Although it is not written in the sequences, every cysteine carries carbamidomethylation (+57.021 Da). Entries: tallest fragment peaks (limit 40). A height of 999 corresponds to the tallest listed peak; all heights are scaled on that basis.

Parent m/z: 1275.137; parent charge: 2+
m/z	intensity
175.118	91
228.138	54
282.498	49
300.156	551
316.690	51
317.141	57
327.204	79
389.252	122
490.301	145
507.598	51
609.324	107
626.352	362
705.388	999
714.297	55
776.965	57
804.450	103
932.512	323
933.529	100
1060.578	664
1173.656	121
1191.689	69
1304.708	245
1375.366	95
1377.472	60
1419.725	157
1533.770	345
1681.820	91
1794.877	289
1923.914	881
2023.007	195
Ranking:
1. DAILNVENFNDMIQQVSQTTLR (confidence 0.99)
Chemical formula: C108H177N31O38S
Monoisotopic mass: 2548.2592 Da
Matched intensity: 88%
Backbone bonds with an ion: 15 of 21
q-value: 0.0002
Organism: Nitrososphaera viennensis
Neutral mass: 2548.259 Da
Peak annotations:
175.118	91	y1
228.138	54	?
282.498	49	?
300.156	551	b3
316.690	51	?
317.141	57	?
327.204	79	internal-LNV
389.252	122	y3
490.301	145	y4
507.598	51	?
609.324	107	b6-NH3
626.352	362	b6
705.388	999	y6
714.297	55	?
776.965	57	?
804.450	103	y7
932.512	323	y8
933.529	100	?
1060.578	664	y9
1173.656	121	y10
1191.689	69	?
1304.708	245	y11
1375.366	95	?
1377.472	60	?
1419.725	157	y12
1533.770	345	y13
1681.820	91	?
1794.877	289	y15
1923.914	881	y16
2023.007	195	y17

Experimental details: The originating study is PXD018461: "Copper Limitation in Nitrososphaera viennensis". The sample material stems from Nitrososphaera viennensis EN76. Sample details: strain: EN76; material: cells; treatment: copper limitation (TETA chelator); time: 13 days; extract: TRIzol protein extract. enzyme=trypsin. Instrument of acquisition: Q Exactive Plus. Fragments with a clear isotope pattern were recalculated as singly charged ions.